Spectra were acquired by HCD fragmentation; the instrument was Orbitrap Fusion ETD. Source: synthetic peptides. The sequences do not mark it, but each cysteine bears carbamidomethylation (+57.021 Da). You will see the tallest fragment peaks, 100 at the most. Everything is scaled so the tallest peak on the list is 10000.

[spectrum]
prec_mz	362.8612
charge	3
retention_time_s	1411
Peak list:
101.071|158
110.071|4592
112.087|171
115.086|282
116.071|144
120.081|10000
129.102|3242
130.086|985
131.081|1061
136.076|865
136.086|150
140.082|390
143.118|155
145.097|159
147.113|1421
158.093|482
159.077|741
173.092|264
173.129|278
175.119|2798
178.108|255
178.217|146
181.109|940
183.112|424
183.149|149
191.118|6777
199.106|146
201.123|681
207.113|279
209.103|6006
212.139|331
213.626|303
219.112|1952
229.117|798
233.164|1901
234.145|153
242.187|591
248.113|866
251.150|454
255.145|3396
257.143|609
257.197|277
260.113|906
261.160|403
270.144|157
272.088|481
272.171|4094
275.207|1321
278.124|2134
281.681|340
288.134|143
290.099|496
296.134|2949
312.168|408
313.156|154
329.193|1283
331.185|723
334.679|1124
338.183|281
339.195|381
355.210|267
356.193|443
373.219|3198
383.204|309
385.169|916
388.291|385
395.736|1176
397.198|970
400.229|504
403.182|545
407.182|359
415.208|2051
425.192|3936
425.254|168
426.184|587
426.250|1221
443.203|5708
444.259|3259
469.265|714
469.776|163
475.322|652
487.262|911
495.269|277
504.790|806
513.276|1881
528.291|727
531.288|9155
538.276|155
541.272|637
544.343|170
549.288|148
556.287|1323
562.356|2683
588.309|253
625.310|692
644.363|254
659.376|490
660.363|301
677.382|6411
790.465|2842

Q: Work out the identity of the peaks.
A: [(175.12, "y1"), (272.17, "y2"), (373.22, "y3"), (444.26, "y4"), (531.29, "y5"), (209.10, "b2"), (296.13, "b3"), (443.20, "b4"), (556.29, "b5"), (158.09, "y1-NH3"), (255.15, "y2-NH3"), (355.21, "y3-H2O"), (356.19, "y3-NH3"), (178.11, "y3-H2O++"), (426.25, "y4-H2O"), (213.63, "y4-H2O++"), (513.28, "y5-H2O"), (257.14, "y5-H2O++"), (278.12, "b3-H2O"), (425.19, "b4-H2O"), (538.28, "b5-H2O"), (625.31, "b6-H2O"), (313.16, "b6-H2O++"), (181.11, "a2"), (415.21, "a4"), (528.29, "a5"), (131.08, "AS-CO internal"), (145.10, "AT-CO internal"), (159.08, "AS internal"), (173.09, "AT internal"), (173.13, "LS-CO internal"), (183.11, "LS-H2O internal"), (199.11, "TP internal"), (201.12, "LS internal"), (233.16, "FL-CO internal"), (261.16, "FL internal"), (270.14, "ATP internal"), (110.07, "H immonium"), (112.09, "R-NH3 immonium"), (120.08, "F immonium")]

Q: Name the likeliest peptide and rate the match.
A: HASFLSATPR
Estimated confidence: 0.99